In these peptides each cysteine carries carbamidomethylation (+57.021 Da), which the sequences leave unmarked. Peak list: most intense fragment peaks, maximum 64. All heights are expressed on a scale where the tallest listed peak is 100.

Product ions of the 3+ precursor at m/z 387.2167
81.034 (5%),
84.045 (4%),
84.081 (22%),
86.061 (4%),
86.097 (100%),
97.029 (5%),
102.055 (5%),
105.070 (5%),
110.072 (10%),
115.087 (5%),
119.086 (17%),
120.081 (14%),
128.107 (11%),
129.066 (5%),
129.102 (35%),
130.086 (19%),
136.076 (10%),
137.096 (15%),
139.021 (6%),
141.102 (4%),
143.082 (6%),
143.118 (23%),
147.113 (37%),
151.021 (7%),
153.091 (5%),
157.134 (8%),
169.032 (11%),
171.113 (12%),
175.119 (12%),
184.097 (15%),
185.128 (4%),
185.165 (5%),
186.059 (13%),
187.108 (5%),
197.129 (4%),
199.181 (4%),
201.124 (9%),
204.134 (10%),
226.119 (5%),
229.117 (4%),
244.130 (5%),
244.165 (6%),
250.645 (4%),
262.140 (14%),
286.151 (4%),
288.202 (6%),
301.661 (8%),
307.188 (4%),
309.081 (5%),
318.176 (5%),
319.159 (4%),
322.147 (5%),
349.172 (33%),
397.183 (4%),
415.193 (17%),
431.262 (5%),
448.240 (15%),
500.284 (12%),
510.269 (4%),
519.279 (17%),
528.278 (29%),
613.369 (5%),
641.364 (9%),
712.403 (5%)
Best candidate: ERELLAVSDK (confidence 0.99)
Molecular formula: C49H86N14O18
Error: +3.3 ppm
Explained intensity: 62%
Bonds covered: 8 of 9
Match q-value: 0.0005
Protein: SRRM2 protein homolog rsr-2 (rsr-2, Q9U213)
Location: 236-245
Measured neutral mass: 1158.628 Da
Residues the ladder does not order: E1-R2
Peak identities:
ion	m/z
imm. L/I	86.097
y1	147.113
y1-H2O	129.102
y3	349.172
b4	528.278
AV-CO internal	143.118
imm. K-NH3	84.081
y1-NH3	130.086
y5	519.279
b3	415.193
y4	448.240
y2	262.140
a4	500.284
AV internal	171.113
b5	641.364
LA-CO internal	157.134
a5	613.369
a1	102.055
b6	712.403
VS internal	187.108
y2-H2O	244.130
b3-H2O	397.183
b2	286.151
imm. E-H2O	84.045
LA internal	185.128
b4-H2O	510.269

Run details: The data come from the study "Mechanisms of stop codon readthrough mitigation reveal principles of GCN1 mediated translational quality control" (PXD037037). The study's record names Caenorhabditis elegans and Homo sapiens. The peptides come from proteins digested with trypsin. Mass spectrometer: Q Exactive HF. Fragmentation method: HCD.